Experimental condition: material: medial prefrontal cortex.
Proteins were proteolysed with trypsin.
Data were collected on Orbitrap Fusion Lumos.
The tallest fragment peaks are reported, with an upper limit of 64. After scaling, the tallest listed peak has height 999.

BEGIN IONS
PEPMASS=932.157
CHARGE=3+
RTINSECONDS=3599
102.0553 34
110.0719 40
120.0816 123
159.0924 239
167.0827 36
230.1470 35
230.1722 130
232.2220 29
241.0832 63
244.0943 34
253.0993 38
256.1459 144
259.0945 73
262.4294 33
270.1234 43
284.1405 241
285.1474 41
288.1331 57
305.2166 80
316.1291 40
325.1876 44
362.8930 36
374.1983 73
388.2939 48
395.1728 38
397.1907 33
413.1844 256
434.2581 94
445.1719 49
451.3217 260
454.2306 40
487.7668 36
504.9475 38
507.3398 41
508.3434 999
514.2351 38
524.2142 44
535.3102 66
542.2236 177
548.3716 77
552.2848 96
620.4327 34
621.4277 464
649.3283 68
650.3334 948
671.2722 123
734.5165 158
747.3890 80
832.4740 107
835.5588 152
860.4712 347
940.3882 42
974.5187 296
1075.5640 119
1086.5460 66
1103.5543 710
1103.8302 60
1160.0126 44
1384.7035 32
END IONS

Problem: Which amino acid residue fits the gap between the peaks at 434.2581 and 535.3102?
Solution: Here the gap is 101.0521, a match for threonine (T) with its residue mass of 101.0477.

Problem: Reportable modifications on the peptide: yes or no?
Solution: Yes, record a TMTpro tag on the N-terminus and a TMTpro tag on K18.

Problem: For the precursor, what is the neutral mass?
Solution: 2793.449 Da, i.e. (m/z − 1.00728) × 3.

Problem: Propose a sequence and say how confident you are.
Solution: (+304.21)-ETDPLNEPWEEEWTLLGK(+304.21), 99%

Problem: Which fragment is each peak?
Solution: immonium E at 102.0553 | immonium W at 159.0924 | EE-18 internal at 241.0832 | NE internal at 244.0943 | PW-28 internal at 256.1459 | EE internal at 259.0945 | WT-18 internal at 270.1234 | PW internal at 284.1405 | WT internal at 288.1331 | tag ion at 305.2166 | WE internal at 316.1291 | PLN internal at 325.1876 | EPW-18 internal at 395.1728 | EPW internal at 413.1844 | b1 at 434.2581 | WEE internal at 445.1719 | y1 at 451.3217 | PLNE internal at 454.2306 | y2 at 508.3434 | b2 at 535.3102 | EPWE internal at 542.2236 | y3 at 621.4277 | b3 at 650.3334 | PWEEE internal at 671.2722 | y4 at 734.5165 | b4 at 747.3890 | a5 at 832.4740 | y5 at 835.5588 | b5 at 860.4712 | b6 at 974.5187 | a7 at 1075.5640 | b7 at 1103.5543